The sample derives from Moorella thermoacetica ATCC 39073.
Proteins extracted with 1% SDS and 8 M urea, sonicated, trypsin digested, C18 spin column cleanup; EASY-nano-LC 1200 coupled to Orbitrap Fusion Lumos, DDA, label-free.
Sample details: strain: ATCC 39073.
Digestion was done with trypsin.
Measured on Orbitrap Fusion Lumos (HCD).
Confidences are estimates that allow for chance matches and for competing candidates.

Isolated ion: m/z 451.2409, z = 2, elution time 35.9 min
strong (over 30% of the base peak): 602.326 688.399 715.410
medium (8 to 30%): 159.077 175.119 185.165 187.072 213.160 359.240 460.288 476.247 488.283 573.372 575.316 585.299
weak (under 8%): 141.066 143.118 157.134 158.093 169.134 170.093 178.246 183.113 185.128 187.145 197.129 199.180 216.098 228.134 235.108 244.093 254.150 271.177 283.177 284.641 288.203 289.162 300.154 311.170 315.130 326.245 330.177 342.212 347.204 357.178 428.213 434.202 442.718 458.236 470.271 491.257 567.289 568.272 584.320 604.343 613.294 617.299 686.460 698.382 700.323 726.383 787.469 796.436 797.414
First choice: DAINEALR, high, 99%
Chemical formula: C37H64N12O14; Calculated mass: 900.4665 Da; Explained intensity: 56%; Residues whose order the peaks leave open: D1-A2
Identified fragments:
602.326  y5
715.410  y6
159.077  a2
488.283  y4
175.119  y1
359.240  y3
187.072  b2
585.299  y5-NH3
288.203  y2
157.134  internal AI-CO
315.130  internal NEA
228.134  internal IN
244.093  internal NE
698.382  y6-NH3
300.154  b3
271.177  y2-NH3
216.098  internal NE-CO
158.093  y1-NH3
342.212  y3-NH3
470.271  y4-H2O
428.213  internal AINE
584.320  y5-H2O
185.128  internal AI
357.178  internal INE
Apparently also in the isolation window: LVLVEATR, charge 2, m/z 450.78; its peaks: b2 213.160, b3 326.245, y3 347.204, y4 476.247, y5 575.316, y6 688.399, y7 787.469